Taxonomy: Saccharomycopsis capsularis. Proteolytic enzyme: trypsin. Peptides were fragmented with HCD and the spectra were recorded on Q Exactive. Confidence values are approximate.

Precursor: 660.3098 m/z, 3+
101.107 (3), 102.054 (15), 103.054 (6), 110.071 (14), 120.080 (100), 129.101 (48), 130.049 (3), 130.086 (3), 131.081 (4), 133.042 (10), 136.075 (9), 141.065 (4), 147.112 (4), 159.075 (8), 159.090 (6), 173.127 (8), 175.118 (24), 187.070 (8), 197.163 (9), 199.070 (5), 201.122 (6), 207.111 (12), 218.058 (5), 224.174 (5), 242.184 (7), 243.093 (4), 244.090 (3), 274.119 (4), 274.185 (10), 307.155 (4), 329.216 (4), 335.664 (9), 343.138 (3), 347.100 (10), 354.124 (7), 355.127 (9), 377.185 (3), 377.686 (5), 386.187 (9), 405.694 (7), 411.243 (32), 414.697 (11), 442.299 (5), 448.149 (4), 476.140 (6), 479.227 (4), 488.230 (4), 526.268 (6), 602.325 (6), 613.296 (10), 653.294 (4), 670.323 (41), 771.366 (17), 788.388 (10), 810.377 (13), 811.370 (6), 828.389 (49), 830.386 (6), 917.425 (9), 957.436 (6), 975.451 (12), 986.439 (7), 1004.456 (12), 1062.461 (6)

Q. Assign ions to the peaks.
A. {"y1": 175.118, "y2": 274.185, "y3": 411.243, "y4": 526.268, "y5": 613.296, "y5(2+)": 307.155, "y6": 670.323, "y6(2+)": 335.664, "y7": 771.366, "y7(2+)": 386.187, "y8": 828.389, "y8(2+)": 414.697, "y9": 975.451, "y9(2+)": 488.230, "b2": 242.184, "b3": 329.216, "b4": 442.299, "b5": 602.325, "b7": 788.388, "b8": 917.425, "b9": 1004.456, "y6-17": 653.294, "y7-18(2+)": 377.185, "y8-18": 810.377, "y8-17": 811.370, "y8-18(2+)": 405.694, "y9-18": 957.436, "y9-18(2+)": 479.227, "b2-18": 224.174, "b9-18": 986.439, "a1": 101.107, "internal GT-28": 131.081, "internal GT-18": 141.065, "internal GT": 159.075, "internal LS-28": 173.127, "internal GE": 187.070, "internal LS": 201.122, "internal C[Carbamidomethyl]G": 218.058, "internal IC[Carbamidomethyl]": 274.119, "internal C[Carbamidomethyl]GE": 347.100, "internal C[Carbamidomethyl]GEE": 476.140, "imm E": 102.054, "imm H": 110.071, "imm F": 120.080, "imm C(cam)": 133.042}

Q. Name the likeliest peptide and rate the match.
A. KLSIC[Carbamidomethyl]GEESFGTGSDHVR
Confidence: 99%